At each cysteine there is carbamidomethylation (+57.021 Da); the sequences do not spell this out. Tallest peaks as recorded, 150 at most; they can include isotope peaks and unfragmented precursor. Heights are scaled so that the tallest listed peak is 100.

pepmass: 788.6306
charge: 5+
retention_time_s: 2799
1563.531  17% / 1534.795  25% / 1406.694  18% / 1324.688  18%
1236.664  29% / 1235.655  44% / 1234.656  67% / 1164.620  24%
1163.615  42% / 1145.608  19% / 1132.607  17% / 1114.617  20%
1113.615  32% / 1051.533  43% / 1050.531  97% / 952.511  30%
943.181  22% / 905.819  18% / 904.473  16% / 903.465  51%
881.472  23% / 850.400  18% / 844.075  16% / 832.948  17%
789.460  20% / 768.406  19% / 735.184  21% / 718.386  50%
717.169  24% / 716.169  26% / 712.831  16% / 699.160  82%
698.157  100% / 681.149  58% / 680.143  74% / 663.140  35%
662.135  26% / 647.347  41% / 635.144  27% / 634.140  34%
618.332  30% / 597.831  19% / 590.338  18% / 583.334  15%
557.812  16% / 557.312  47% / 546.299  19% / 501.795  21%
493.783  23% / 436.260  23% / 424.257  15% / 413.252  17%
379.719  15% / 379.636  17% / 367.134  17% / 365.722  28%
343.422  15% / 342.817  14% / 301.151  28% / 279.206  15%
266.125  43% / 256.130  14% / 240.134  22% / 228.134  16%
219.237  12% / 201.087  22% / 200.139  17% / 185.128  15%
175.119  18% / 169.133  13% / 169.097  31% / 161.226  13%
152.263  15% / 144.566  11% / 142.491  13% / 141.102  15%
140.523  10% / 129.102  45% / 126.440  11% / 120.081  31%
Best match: HQKPVPALNQPGGIVEKEAAIQVSNVAIFNAATGKADR - 0.90
Modifications: none
Theoretical neutral mass: 3938.1126 Da
Precursor error: +1.0 ppm
Share of listed intensity explained: 43%
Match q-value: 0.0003
Organism: Escherichia coli
Order not fixed by the main ion series: H1-Q2, K3-V5, P6-A7, N9-Q10, P11-I21, Q22-V23, S24-V26, N30-A31, G34-D37
Peaks accounted for: 120.081 immonium F, 175.119 y1, 228.134 int. GGI, 240.134 y7 3+, 266.125 b2, 301.151 int. VSN, 379.719 b7 2+, 424.257 int. PGGIV, 436.260 b8 2+, 546.299 y5, 557.312 b10 2+, 557.812 b10 2+ M+1, 590.338 b5, 647.347 y6, 718.386 y7, 881.472 y17 2+, 903.465 y9, 904.473 y9 M+1, 1050.531 y10, 1051.533 y10 M+1, 1113.615 b10, 1114.617 b10 M+1, 1145.608 y11-H2O, 1163.615 y11, 1164.620 y11 M+1, 1234.656 y12, 1235.655 y12 M+1, 1236.664 y12 M+2, 1534.795 y15

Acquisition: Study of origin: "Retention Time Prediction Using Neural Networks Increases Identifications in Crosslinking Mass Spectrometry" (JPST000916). In terms of species, the sample is from Escherichia coli. The sample: material: Fanconi anaemia monoubiquitin ligase complex; extract: SCX fractionation; fraction: SCX 25 to 28. The proteins had been digested by trypsin. Analysis was carried out on Q Exactive.